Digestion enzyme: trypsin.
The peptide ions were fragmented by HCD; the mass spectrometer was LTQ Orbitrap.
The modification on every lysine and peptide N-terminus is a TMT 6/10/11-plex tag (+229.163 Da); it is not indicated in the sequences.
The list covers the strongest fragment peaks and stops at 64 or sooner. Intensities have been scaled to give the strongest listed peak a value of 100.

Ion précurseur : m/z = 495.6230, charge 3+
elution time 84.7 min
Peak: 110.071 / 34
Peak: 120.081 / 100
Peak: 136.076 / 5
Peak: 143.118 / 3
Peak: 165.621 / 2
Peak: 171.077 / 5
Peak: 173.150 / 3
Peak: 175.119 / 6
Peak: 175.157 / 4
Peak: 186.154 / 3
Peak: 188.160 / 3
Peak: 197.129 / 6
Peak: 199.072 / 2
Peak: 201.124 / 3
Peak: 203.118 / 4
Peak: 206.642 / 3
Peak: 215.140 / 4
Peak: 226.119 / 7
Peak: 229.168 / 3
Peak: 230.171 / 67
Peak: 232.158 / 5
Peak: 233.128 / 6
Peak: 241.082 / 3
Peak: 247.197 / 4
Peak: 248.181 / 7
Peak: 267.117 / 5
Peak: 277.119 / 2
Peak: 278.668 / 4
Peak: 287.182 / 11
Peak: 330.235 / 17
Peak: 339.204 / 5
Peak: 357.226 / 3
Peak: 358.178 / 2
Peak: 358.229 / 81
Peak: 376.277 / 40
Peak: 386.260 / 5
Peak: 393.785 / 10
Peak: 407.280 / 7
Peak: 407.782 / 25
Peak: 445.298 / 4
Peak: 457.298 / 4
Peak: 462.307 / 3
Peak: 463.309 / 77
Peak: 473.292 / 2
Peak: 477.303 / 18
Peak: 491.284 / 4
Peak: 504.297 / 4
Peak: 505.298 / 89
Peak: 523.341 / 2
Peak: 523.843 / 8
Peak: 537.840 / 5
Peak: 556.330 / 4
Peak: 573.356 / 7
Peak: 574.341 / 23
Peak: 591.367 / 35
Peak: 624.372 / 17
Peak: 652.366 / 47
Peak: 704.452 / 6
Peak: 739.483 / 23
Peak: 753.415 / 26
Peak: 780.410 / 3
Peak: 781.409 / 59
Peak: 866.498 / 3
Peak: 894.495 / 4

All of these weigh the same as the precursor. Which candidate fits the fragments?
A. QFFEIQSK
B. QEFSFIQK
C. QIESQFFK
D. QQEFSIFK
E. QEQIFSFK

A, i.e. QFFEIQSK. Match counts for b and y ions: 10 for A, 2 for B, 3 for C, 3 for D and 3 for E.

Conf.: 99%
Fragment ions:
120.081 → imm(F)
230.171 → cleaved tag
232.158 → y2^2
277.119 → FE internal
287.182 → y3-18^2
330.235 → a1
358.229 → b1
376.277 → y1
445.298 → y2-18
463.309 → y2
477.303 → a2
505.298 → b2
573.356 → y3-18
574.341 → y3-17
591.367 → y3
624.372 → a3
652.366 → b3
704.452 → y4
753.415 → a4
781.409 → b4
866.498 → a5
894.495 → b5